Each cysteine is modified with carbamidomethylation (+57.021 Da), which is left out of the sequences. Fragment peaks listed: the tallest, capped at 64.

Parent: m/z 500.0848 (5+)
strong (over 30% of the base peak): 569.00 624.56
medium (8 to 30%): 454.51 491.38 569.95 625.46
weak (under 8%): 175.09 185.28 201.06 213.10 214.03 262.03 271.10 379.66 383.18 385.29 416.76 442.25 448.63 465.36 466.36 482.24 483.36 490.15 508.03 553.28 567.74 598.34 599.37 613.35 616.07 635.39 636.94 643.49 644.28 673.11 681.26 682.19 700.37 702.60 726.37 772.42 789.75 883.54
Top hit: HAAELLKQENLLPDVVHTSLLR (prob. 90%)
PTMs: none | Calculated monoisotopic mass: 2495.3860 Da | Backbone bonds with an ion: 6 of 21 | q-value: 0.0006 | Precursor neutral mass: 2495.388 Da
Annotation:
y1 175.09
y2-NH3 271.10
b12+++ 454.51
b10++ 567.74
y10++ 569.00
b11++ 624.56
b6 635.39
b17+++ 636.94
b12++ 681.26

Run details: The sample material stems from Cutibacterium granulosum DSM 20700. The digesting enzyme was trypsin. Instrument: Orbitrap Fusion Lumos; fragmentation: CID. Fragment tolerance: 0.5 m/z.